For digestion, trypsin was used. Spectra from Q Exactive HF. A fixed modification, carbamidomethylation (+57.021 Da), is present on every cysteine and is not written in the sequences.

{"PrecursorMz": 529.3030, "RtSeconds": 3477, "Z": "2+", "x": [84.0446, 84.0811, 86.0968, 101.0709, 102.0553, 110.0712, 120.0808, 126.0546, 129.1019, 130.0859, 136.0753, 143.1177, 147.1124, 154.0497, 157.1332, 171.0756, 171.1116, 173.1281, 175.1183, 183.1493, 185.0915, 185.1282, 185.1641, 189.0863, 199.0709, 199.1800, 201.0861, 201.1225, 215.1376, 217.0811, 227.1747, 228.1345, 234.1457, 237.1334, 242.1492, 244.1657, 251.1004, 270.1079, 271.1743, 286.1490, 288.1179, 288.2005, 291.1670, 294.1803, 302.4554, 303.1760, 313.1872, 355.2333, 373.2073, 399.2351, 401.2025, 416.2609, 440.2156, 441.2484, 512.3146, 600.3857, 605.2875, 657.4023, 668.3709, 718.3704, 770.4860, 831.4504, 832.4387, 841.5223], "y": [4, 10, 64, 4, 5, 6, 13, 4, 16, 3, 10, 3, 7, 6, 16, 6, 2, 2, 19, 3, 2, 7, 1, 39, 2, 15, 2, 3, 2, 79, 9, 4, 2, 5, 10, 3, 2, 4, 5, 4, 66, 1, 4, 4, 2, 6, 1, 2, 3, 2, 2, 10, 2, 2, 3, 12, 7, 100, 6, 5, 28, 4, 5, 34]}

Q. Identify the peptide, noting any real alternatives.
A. SEALGALLQR (very high, 99%)

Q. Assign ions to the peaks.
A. {"imm E-H2O": 84.0446, "imm L/I": 86.0968, "imm Q": 101.0709, "imm E": 102.0553, "internal-LG-CO": 143.1177, "internal-AL-CO": 157.1332, "internal-LG": 171.1116, "y1": 175.1183, "internal-AL": 185.1282, "a2": 189.0863, "b2-H2O": 199.0709, "internal-LL-CO": 199.1800, "internal-EA": 201.0861, "b2": 217.0811, "internal-LL": 227.1747, "internal-LQ": 242.1492, "b3-H2O": 270.1079, "y2-NH3": 286.1490, "b3": 288.1179, "y2": 303.1760, "internal-ALGA": 313.1872, "internal-LLQ": 355.2333, "a4": 373.2073, "y3-NH3": 399.2351, "b4": 401.2025, "y3": 416.2609, "b5-H2O": 440.2156, "y4-NH3": 512.3146, "y5": 600.3857, "y6": 657.4023, "y7": 770.4860, "y8": 841.5223}